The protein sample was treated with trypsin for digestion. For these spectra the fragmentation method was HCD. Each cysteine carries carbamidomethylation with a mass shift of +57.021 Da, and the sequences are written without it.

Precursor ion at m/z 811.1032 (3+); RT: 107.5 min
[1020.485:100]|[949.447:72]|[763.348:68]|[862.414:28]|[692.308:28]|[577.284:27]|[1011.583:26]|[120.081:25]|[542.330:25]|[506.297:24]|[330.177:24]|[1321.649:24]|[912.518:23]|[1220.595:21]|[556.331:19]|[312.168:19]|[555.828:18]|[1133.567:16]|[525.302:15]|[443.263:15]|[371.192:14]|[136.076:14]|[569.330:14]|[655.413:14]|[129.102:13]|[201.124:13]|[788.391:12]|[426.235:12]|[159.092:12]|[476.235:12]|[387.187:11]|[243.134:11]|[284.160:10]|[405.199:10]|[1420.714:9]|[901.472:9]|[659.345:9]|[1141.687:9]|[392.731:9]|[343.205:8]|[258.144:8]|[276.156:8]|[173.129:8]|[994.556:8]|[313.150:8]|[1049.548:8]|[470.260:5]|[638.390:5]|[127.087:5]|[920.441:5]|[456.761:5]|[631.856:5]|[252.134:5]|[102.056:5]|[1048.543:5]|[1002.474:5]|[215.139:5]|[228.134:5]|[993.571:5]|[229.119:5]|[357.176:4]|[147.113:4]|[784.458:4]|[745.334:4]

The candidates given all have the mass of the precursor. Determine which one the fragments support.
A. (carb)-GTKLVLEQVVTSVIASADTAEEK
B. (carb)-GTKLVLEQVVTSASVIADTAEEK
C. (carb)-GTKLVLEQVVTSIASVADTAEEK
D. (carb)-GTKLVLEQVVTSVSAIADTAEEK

The answer is C, (carb)-GTKLVLEQVVTSIASVADTAEEK.

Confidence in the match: 99%
Assignments: imm. E 102.056 | y(1)-18 129.102 | y(1) 147.113 | VT-28 internal 173.129 | VT internal 201.124 | LE-28 internal 215.139 | QV internal 228.134 | LE internal 243.134 | y(2)-18 258.144 | y(2) 276.156 | b(3)-18 312.168 | b(3)-17 313.150 | b(3) 330.177 | EQV internal 357.176 | LEQ internal 371.192 | y(3)-18 387.187 | b(7)^2+ 392.731 | y(3) 405.199 | b(4)-17 426.235 | b(4) 443.263 | b(8)^2+ 456.761 | VLEQ internal 470.260 | y(4) 476.235 | b(9)^2+ 506.297 | b(5)-17 525.302 | b(5) 542.330 | b(10)^2+ 555.828 | b(10)^2+ M+1 556.331 | y(5) 577.284 | b(6)-17 638.390 | b(6) 655.413 | y(6) 692.308 | y(7)-18 745.334 | y(7) 763.348 | b(7) 784.458 | y(8) 862.414 | b(8) 912.518 | y(9) 949.447 | b(9)-18 993.571 | b(9)-17 994.556 | y(10)-18 1002.474 | b(9) 1011.583 | y(10) 1020.485 | y(11) 1133.567 | y(12) 1220.595 | y(13) 1321.649 | y(14) 1420.714